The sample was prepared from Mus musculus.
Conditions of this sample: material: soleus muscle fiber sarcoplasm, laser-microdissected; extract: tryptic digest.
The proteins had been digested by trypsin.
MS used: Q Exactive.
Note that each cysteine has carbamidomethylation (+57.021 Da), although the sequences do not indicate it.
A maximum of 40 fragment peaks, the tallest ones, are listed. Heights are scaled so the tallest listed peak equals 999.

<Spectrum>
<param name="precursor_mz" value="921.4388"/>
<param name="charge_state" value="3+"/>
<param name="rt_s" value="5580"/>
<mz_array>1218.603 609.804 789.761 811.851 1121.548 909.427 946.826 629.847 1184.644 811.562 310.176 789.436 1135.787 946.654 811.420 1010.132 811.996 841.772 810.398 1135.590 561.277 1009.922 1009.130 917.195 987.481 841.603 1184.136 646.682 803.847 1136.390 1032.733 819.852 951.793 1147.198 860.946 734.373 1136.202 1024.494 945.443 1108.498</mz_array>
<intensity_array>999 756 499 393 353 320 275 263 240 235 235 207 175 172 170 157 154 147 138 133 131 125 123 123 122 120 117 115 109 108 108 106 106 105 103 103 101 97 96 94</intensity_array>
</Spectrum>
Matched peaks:
m/z 310.176: y2
m/z 561.277: y10 2+
m/z 609.804: y11 2+
m/z 734.373: b6
m/z 810.398: y7
m/z 1024.494: y9
m/z 1108.498: b9
m/z 1121.548: y10
m/z 1218.603: y11
Putative peptide: FSKEEIDQMFAAFPPDVTGNLDYK (probable, 90%)
Elemental formula: C126H184N28O40S
Calculated mass: 2761.2945 Da
Explained intensity: 35%
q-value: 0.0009
From protein: Myosin regulatory light chain 2, ventricular/cardiac muscle isoform (Myl2, P51667)
Residues whose order the peaks leave open: F1-I6, D7-M9, F10-F13, D16-V17, T18-D22, Y23-K24